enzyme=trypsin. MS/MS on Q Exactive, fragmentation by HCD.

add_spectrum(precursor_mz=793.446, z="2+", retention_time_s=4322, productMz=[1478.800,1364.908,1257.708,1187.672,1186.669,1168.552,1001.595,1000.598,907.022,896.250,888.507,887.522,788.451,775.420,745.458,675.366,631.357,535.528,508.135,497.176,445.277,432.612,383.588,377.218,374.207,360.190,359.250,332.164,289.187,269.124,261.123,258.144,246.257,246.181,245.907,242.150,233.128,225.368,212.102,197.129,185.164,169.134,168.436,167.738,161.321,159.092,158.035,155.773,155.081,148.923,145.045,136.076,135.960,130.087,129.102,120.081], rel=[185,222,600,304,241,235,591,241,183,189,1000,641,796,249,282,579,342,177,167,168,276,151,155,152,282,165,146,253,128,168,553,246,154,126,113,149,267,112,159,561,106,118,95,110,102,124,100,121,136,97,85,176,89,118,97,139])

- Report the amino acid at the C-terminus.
  Lysine (K)

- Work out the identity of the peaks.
  445.277 [y4] | 675.366 [y6 +TE] | 788.451 [y7 +I] | 887.522 [y8 +V] | 1000.598 [y9 +L] | 1186.669 [y11 +GE] | 1257.708 [y12 +A] | 242.150 [b3 +AGL] | 129.102 [y1-H2O] | 130.087 [y1-NH3] | 258.144 [y2-NH3] | 1187.672 [y11 isotope]

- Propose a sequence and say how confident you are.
    AGLSAGELVITEGLQK [0.99]

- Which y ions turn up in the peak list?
  y4, y6, y7, y8, y9, y11 and y12.

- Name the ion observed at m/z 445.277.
  m/z 445.277 is labelled y4, which refers to the last 4 residues (GLQK), charge 1+.